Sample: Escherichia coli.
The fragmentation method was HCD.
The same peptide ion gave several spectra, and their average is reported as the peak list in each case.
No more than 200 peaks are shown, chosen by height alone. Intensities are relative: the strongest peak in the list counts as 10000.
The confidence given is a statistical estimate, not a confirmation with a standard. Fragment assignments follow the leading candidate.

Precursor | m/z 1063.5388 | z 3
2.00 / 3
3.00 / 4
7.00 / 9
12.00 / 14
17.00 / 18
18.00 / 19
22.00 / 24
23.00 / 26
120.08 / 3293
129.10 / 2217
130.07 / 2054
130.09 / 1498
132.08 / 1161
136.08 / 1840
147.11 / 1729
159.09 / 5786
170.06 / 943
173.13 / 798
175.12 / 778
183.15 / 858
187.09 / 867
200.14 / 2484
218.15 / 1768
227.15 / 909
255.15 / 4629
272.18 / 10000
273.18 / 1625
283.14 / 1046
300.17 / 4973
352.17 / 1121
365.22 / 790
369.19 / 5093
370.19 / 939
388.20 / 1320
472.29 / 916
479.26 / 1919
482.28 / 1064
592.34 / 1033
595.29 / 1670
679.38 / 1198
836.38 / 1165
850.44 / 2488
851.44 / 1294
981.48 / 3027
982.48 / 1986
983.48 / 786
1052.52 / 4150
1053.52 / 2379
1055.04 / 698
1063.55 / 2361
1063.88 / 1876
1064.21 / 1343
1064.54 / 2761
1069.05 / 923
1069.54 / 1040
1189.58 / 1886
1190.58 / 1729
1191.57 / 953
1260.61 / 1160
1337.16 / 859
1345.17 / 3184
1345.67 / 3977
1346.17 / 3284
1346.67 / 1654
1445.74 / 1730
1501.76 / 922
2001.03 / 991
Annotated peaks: 272.18: a2, 159.09: imm(W), 369.19: b3-H2O, 300.17: b2, 1052.52: y11, 1345.67: y25^2+ isotope, 120.08: imm(F), 1346.17: y25^2+ 2nd isotope, 1345.17: y25^2+, 981.48: y10, 1064.54: prec^3+ 3rd isotope, 850.44: y9, 200.14: y2-H2O, 1053.52: y11 isotope, 1063.55: prec^3+, 129.10: y1-H2O, 982.48: y10 isotope, 479.26: y5, 1189.58: y12, 1063.88: prec^3+ isotope, 136.08: imm(Y), 218.15: y2, 147.11: y1, 1190.58: y12 isotope, 595.29: y12^2+, 1346.67: y25^2+ 3rd isotope, 273.18: a2 isotope, 130.09: y1-NH3, 1064.21: prec^3+ 2nd isotope, 388.20: y8-H2O^2+, 851.44: y9 isotope, 679.38: y7, 1260.61: y13, 482.28: b4-H2O, 1069.54: b18^2+ isotope, 592.34: y6, 1191.57: y12 2nd isotope, 370.19: b3-H2O isotope, 1069.05: b18^2+, 1501.76: y28^2+, 365.22: y3, 983.48: y10 2nd isotope
Assignment: WLSLPGETRPLILC(+57.02)EYAHAMGNSLGGFAK, probability 99%
Chemical formula: C144H222N38O40S2
Share of listed intensity explained: 82%
Bonds covered: 14 of 28
Protein match: Beta-galactosidase (lacZ, P00722)